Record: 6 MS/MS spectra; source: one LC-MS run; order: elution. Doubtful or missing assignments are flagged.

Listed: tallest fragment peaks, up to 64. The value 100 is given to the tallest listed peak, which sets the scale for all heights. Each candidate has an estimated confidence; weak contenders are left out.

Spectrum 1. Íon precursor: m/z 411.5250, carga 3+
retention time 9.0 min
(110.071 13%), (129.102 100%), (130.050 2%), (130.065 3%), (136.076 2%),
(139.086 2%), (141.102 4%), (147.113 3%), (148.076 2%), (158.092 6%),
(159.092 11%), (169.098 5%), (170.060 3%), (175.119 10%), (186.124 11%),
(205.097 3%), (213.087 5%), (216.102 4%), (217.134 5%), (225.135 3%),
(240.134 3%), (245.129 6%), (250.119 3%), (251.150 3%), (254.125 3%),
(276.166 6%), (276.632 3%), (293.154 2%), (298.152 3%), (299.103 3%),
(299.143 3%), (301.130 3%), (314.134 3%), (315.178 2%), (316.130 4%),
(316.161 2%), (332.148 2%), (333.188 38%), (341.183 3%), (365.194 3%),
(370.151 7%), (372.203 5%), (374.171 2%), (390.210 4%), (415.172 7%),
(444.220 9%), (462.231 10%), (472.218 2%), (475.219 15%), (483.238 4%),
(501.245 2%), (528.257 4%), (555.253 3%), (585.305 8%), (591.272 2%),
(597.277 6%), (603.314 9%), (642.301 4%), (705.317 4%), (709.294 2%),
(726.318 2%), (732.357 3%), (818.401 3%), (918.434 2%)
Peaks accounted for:
m/z 110.071: imm. H
m/z 136.076: imm. Y
m/z 158.092: y(1)-17
m/z 175.119: y(1)
m/z 250.119: a(2)
m/z 276.166: y(2)
m/z 315.178: y(3)-18
m/z 316.161: y(3)-17
m/z 333.188: y(3)
m/z 365.194: internal HLN
m/z 415.172: b(3)
m/z 444.220: y(4)-18
m/z 462.231: y(4)
m/z 528.257: b(4)
m/z 591.272: y(5)
m/z 642.301: b(5)
m/z 705.317: y(6)
m/z 818.401: y(7)
Potential peptides:
1) [Carbamidomethyl]-GYHLNEEGTR (uncertain)
2) GYH[Carbamidomethyl]LNEEGTR (outside chance)
Positional isomers that this scan does not fully resolve.

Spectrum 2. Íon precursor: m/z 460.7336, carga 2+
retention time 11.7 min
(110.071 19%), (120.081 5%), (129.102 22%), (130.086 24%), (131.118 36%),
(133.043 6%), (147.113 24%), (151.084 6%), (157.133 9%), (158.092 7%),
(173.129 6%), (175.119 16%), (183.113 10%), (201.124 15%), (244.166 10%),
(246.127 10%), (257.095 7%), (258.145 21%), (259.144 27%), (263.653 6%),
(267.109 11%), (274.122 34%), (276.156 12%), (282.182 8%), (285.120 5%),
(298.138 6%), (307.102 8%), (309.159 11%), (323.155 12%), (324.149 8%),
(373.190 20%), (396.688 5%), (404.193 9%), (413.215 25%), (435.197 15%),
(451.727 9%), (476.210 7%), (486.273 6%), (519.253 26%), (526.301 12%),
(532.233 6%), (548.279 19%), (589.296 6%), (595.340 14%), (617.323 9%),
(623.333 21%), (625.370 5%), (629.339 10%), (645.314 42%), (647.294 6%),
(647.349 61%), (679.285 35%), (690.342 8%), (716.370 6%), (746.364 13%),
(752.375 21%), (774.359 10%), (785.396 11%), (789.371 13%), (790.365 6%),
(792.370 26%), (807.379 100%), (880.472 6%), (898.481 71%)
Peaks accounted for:
m/z 110.071: imm. H
m/z 129.102: y(1)-18
m/z 130.086: y(1)-17
m/z 133.043: imm. C(cam)
m/z 147.113: y(1)
m/z 246.127: a(2)
m/z 274.122: b(2)
m/z 298.138: y(2)
m/z 373.190: b(3)
m/z 404.193: y(6)^2
m/z 435.197: y(3)
m/z 451.727: prec-18^2
m/z 486.273: b(4)
m/z 548.279: y(4)
m/z 595.340: a(5)
m/z 623.333: b(5)
m/z 629.339: y(5)-18
m/z 647.349: y(5)
m/z 746.364: a(6)
m/z 774.359: b(6)
m/z 789.371: y(6)-18
m/z 807.379: y(6)
Potential peptides:
1) LC[Carbamidomethyl]VLHEK and a sodium ion in place of a proton (+21.982 Da), position not fixed by the fragments (probable)

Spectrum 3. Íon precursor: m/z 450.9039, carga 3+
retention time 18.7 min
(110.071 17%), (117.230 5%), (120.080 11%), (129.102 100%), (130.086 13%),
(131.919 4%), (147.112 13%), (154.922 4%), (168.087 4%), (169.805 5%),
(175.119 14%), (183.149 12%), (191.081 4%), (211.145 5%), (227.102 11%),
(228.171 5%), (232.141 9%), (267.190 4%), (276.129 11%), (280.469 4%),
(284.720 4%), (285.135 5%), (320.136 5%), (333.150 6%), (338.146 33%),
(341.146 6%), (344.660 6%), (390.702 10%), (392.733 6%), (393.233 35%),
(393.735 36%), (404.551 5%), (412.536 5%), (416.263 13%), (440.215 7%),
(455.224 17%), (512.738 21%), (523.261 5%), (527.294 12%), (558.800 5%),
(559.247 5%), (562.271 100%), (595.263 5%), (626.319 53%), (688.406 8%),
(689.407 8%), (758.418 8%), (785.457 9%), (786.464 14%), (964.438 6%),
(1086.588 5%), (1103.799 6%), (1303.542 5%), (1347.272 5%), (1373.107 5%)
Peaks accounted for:
m/z 175.119: y(1)
m/z 211.145: b(2)-17
m/z 228.171: b(2)
m/z 232.141: y(2)
m/z 390.702: y(8)^2
m/z 416.263: y(4)
m/z 455.224: y(9)^2
m/z 512.738: y(10)^2
m/z 562.271: y(11)^2
m/z 626.319: y(12)^2
Potential peptides:
1) VKVDEVGGEALGR, carrying a sodium ion in place of a proton (+21.982 Da) at an undetermined site (probable)

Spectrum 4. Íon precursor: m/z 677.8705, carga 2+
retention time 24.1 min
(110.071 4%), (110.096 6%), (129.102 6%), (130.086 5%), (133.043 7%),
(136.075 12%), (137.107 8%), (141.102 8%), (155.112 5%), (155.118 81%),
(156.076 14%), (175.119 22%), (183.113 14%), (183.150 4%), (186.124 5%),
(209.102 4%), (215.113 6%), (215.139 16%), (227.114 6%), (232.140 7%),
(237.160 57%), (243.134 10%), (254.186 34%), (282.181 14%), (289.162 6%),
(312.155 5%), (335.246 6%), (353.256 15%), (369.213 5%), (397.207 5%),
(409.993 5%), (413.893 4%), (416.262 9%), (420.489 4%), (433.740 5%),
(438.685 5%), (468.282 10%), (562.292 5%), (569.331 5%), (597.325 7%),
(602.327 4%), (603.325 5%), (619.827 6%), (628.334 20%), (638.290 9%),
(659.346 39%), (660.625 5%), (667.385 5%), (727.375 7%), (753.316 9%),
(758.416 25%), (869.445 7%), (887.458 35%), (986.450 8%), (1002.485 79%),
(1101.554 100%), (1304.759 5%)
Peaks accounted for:
m/z 175.119: y(1)
m/z 215.113: y(2)-17
m/z 232.140: y(2)
m/z 237.160: b(2)-17
m/z 254.186: b(2)
m/z 335.246: b(3)-18
m/z 353.256: b(3)
m/z 397.207: b(8)-17^2
m/z 416.262: y(4)
m/z 468.282: b(4)
m/z 569.331: a(5)
m/z 597.325: b(5)
m/z 602.327: y(6)
m/z 659.346: y(7)
m/z 758.416: y(8)
m/z 869.445: y(9)-18
m/z 887.458: y(9)
m/z 1002.485: y(10)
m/z 1101.554: y(11)
Potential peptides:
1) [Delta:H(2)C(2)]-VKVDEVGGEALGR (probable)
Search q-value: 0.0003

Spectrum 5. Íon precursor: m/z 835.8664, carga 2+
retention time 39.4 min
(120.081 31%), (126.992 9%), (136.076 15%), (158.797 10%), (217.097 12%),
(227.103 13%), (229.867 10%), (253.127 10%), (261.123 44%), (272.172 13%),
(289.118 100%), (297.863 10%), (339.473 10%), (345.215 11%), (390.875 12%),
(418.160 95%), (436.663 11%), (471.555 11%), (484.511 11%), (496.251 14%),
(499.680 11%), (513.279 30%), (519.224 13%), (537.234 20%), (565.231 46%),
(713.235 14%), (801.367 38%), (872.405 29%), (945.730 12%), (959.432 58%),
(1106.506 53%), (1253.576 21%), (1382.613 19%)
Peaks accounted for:
m/z 120.081: imm. F
m/z 261.123: a(2)
m/z 272.172: y(2)
m/z 289.118: b(2)
m/z 418.160: b(3)
m/z 496.251: y(5)-17
m/z 513.279: y(5)
m/z 537.234: a(4)
m/z 565.231: b(4)
m/z 801.367: y(8)
m/z 872.405: y(9)
m/z 959.432: y(10)
m/z 1106.506: y(11)
m/z 1253.576: y(12)
m/z 1382.613: y(13)
Potential peptides:
1) [Delta:H(2)C(2)]-FDEFFSAGC[Carbamidomethyl]APGSPR (probable)
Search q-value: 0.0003

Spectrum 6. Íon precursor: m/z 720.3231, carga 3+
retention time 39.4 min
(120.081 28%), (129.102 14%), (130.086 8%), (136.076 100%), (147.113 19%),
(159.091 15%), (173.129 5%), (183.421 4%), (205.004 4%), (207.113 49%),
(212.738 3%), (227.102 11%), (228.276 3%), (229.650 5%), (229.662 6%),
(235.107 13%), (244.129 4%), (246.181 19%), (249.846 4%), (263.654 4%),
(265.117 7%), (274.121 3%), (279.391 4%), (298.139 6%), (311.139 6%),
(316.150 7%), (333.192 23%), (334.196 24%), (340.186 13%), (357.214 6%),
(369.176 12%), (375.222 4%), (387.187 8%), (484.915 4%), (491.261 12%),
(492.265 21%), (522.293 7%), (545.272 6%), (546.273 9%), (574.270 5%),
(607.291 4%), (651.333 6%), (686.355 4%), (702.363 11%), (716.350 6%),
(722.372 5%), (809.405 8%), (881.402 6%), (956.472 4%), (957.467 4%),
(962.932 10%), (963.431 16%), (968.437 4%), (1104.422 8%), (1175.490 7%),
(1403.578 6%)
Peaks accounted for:
m/z 120.081: imm. F
m/z 129.102: y(1)-18
m/z 130.086: y(1)-17
m/z 136.076: imm. Y
m/z 147.113: y(1)
m/z 207.113: a(2)
m/z 235.107: b(2)
m/z 246.181: y(2)
m/z 357.214: y(3)-18
m/z 375.222: y(3)
m/z 522.293: y(4)
m/z 651.333: y(5)
m/z 722.372: y(6)
m/z 809.405: y(7)
m/z 881.402: y(15)^2
m/z 956.472: y(8)
m/z 962.932: y(16)^2
m/z 963.431: y(16)^2 isotope
m/z 1104.422: b(9)
Potential peptides:
1) AYYEDSPQQVFSAEFEVK plus a sodium ion in place of a proton (+21.982 Da), site not determined (probable)

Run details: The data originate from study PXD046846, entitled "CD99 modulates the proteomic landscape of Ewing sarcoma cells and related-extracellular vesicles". The specimen is from Homo sapiens. Experimental condition: strain: TC-71; material: extracellular vesicles from cell culture medium; health: Ewing sarcoma; medium: IMDM with 10% vesicle-depleted fetal bovine serum; time: 24 h conditioning; extract: RIPA lysate, tryptic digest. Protease used: trypsin. What were the spectra measured on? Q Exactive.